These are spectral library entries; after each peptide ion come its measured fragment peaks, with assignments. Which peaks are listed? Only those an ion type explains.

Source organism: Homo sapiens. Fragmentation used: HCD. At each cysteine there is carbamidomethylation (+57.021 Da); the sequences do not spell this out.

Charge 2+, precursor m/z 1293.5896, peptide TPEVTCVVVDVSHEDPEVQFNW
199.108 | 311 <b2> / 205.097 | 108 <y1>
227.102 | 385 <int. PE> / 228.134 | 125 <int. VQ>
262.119 | 315 <int. FN> / 276.133 | 106 <int. QF>
302.114 | 150 <y2-NH3> / 310.139 | 89 <b3-H2O>
319.141 | 356 <y2> / 326.172 | 524 <int. PEV>
328.150 | 773 <b3> / 390.176 | 96 <int. QFN>
399.224 | 138 <a4> / 409.207 | 264 <b4-H2O>
427.220 | 727 <b4> / 449.180 | 112 <y3-NH3>
454.227 | 124 <int. PEVQ> / 460.225 | 97 <int. VTCV>
466.210 | 228 <y3> / 510.258 | 86 <b5-H2O>
528.268 | 354 <b5> / 576.258 | 139 <y4-H2O>
594.266 | 394 <y4> / 601.297 | 85 <int. PEVQF>
686.319 | 142 <int. PEVTCV> / 688.296 | 145 <b6>
693.344 | 90 <y5> / 715.344 | 119 <int. PEVQFN>
759.372 | 122 <a7> / 769.369 | 275 <b7-H2O>
787.364 | 494 <b7> / 834.380 | 85 <b15 2+>
868.427 | 125 <b8-H2O> / 886.431 | 525 <b8>
919.430 | 449 <y7> / 947.443 | 102 <b17 2+>
985.499 | 266 <b9> / 996.958 | 103 <b18 2+>
1060.992 | 234 <b19 2+> / 1082.529 | 79 <b10-H2O>
1100.532 | 355 <b10> / 1125.519 | 91 <b20-H2O 2+>
1199.591 | 249 <b11> / 1387.579 | 211 <y11>
1405.690 | 102 <b13-H2O> / 1423.693 | 123 <b13>
1486.667 | 126 <y12> / 1552.747 | 249 <b14>
1601.674 | 479 <y13> / 1667.774 | 1000 <b15>
1700.765 | 459 <y14> / 1799.844 | 592 <y15>
1893.861 | 412 <b17> / 1898.911 | 119 <y16>
1992.936 | 713 <b18> / 2058.926 | 147 <y17>
2120.976 | 311 <b19> / 2159.973 | 355 <y18>
Probability correct: 99%

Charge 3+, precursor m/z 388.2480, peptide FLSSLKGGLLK
84.082 | 268 <Imm-K-NH3> / 86.097 | 578 <Imm-L/I>
101.108 | 11 <Imm-K> / 120.081 | 1000 <Imm-F>
129.103 | 427 <y1-H2O> / 130.087 | 156 <y1-NH3>
147.077 | 24 <int. SS-CO> / 147.113 | 228 <y1>
173.129 | 88 <int. LS-CO> / 175.072 | 28 <int. SS>
183.114 | 16 <int. LS-H2O> / 201.124 | 41 <int. LS>
228.135 | 36 <int. GGL> / 233.165 | 271 <a2>
242.186 | 35 <y2-H2O> / 260.197 | 50 <y2>
261.160 | 34 <b2> / 270.145 | 45 <int. LSS-H2O>
288.157 | 10 <int. LSS> / 299.701 | 11 <y6-NH3 2+>
308.212 | 14 <y6 2+> / 341.221 | 20 <int. GGLL>
356.230 | 28 <int. LKGG> / 364.757 | 28 <y7 2+>
408.272 | 65 <y8 2+> / 442.783 | 21 <y9-H2O 2+>
451.788 | 241 <y9 2+> / 487.325 | 141 <y5>
499.326 | 21 <y10-H2O 2+> / 508.330 | 88 <y10 2+>
615.421 | 96 <y6> / 728.500 | 41 <y7>
815.538 | 35 <y8> / 902.568 | 22 <y9>
Probability correct: 99%

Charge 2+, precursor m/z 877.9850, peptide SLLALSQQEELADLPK
101.072 | 261 <Imm-Q> / 129.103 | 404 <y1-H2O>
130.087 | 215 <y1-NH3> / 147.114 | 364 <y1>
157.134 | 130 <int. LA-CO> / 173.129 | 590 <a2>
185.130 | 270 <int. LA> / 201.124 | 1000 <b2>
226.157 | 70 <y2-H2O> / 229.118 | 103 <int. DL>
244.167 | 549 <y2> / 254.152 | 64 <int. ALS-H2O>
272.161 | 77 <int. ALS> / 296.197 | 79 <b3-H2O>
314.209 | 991 <b3> / 357.251 | 321 <y3>
367.236 | 340 <b4-H2O> / 385.246 | 718 <b4>
473.199 | 89 <int. SQQE> / 498.327 | 76 <b5>
543.316 | 103 <y5> / 656.406 | 73 <y6>
785.436 | 65 <y7> / 914.480 | 225 <y8>
1042.545 | 355 <y9> / 1170.592 | 201 <y10>
1257.640 | 883 <y11> / 1352.722 | 76 <y12-H2O>
1370.714 | 277 <y12> / 1441.743 | 88 <y13>
Probability correct: 99%